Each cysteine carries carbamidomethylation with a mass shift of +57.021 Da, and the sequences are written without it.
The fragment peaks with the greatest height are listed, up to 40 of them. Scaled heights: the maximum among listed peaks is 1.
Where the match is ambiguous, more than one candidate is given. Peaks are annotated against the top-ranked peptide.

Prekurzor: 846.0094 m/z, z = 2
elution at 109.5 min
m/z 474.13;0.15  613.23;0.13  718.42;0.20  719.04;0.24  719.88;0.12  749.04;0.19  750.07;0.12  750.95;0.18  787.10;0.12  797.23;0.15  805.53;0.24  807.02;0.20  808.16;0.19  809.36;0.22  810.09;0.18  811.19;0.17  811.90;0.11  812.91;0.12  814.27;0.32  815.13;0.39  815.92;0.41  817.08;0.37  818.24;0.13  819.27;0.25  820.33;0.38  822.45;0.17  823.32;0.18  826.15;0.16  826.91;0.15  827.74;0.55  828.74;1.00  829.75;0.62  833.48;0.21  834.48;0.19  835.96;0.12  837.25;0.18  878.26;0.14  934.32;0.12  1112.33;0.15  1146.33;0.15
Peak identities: y4 at 474.13, y8 at 814.27, y14^2 at 718.42, precursor-H2O^2 at 837.25
Peptide: (fo)-NLPLLGQIGLVADLVK
Est. probability: 40%
Lower-ranked matches: none
Neutral mass: 1690.004 Da

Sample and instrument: The digesting enzyme was trypsin. MS/MS fragmentation: CID. Fragment tolerance: 0.5 m/z.